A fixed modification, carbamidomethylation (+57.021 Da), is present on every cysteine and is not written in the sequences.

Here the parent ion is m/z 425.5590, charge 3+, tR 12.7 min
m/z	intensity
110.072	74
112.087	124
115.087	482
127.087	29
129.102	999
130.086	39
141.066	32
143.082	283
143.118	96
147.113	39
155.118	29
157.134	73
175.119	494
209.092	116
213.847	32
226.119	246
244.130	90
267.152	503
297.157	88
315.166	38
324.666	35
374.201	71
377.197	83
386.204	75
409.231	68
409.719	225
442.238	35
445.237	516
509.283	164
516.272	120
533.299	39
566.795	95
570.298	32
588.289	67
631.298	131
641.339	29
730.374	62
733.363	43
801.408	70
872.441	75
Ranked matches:
1. AADKAAVDAMRR (99%)
Modified residues: none | Molecular formula: C51H91N19O17S | Explained intensity: 61% | Bond coverage: 8 of 11 | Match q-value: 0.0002
Ion assignments: imm(R-NH3) = 112.09, a2 = 115.09, b2 = 143.08, y1 = 175.12, DK internal = 244.13, y4++ = 267.15, ADK internal = 315.17, y5++ = 324.67, y6++ = 374.20, b4 = 386.20, y7++ = 409.72, y8++ = 445.24, y9++ = 509.28, y4-NH3 = 516.27, y4 = 533.30, y10++ = 566.80, y5-NH3 = 631.30, y7-NH3 = 801.41, y8-NH3 = 872.44

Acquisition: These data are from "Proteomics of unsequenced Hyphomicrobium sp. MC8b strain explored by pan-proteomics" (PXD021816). Taxonomy: Hyphomicrobium sp. MC8b. Sample conditions: strain: MC8b; material: cells; medium: mineral minimal medium; time: exponential phase; genome: PRJEB40967. The proteins underwent trypsin digestion. Analysis was carried out on Q Exactive HF.